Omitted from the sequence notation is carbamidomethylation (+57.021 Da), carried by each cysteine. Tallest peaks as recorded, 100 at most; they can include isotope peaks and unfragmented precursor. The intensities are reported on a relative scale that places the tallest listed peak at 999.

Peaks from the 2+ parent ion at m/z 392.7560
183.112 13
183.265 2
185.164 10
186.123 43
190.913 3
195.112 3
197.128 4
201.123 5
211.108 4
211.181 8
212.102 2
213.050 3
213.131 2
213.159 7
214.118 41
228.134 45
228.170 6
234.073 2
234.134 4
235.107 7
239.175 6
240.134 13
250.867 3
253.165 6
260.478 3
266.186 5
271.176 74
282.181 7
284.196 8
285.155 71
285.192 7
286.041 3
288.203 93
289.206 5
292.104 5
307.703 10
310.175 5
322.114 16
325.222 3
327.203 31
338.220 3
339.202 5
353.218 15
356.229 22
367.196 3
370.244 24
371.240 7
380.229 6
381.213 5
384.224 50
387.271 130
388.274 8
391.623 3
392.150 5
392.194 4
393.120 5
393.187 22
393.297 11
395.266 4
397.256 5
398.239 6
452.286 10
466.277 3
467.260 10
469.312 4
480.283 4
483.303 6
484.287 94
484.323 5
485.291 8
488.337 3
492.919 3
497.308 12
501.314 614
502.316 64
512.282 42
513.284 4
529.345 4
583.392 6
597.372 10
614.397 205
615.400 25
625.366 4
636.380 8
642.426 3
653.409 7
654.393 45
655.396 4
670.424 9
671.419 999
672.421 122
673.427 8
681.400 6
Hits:
#1 LGINVIR: high, 99%
Formula: C35H65N11O9 | Theoretical neutral mass: 783.4967 Da | Error: +1.0 ppm | Explained intensity: 88% | Bond coverage: 5 of 6 | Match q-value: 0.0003 | Source protein: 1,3-beta-glucanosyltransferase (CTHT_0035460, G0S6S8) | Location: 84-90 | Taxon: Chaetomium thermophilum
Marked peaks: VI-CO internal 185.16, NV-CO internal 186.12, VI internal 213.16, NV internal 214.12, IN internal 228.13, b3-H2O 266.19, y2-NH3 271.18, b3 284.20, GIN internal 285.16, y2 288.20, y2 iso1 289.21, y5^2 307.70, INV internal 327.20, y3-NH3 370.24, b4-H2O 380.23, b4-NH3 381.21, GINV internal 384.22, y3 387.27, y3 iso1 388.27, b4 398.24, a5 469.31, b5-NH3 480.28, y4-H2O 483.30, y4-NH3 484.29, y4-NH3 iso1 485.29, b5 497.31, y4 501.31, y4 iso1 502.32, y5-NH3 597.37, y5 614.40, y5 iso1 615.40, y6-NH3 654.39, y6-NH3 iso1 655.40, y6 671.42, y6 iso1 672.42, y6 iso2 673.43

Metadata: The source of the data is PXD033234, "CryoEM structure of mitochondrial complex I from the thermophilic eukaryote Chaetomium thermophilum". In terms of species, the sample is from Thermochaetoides thermophila. Experimental condition: material: purified mitochondrial complex I. The protein sample was treated with trypsin for digestion. MS instrument: Orbitrap Fusion Lumos | fragmentation: HCD.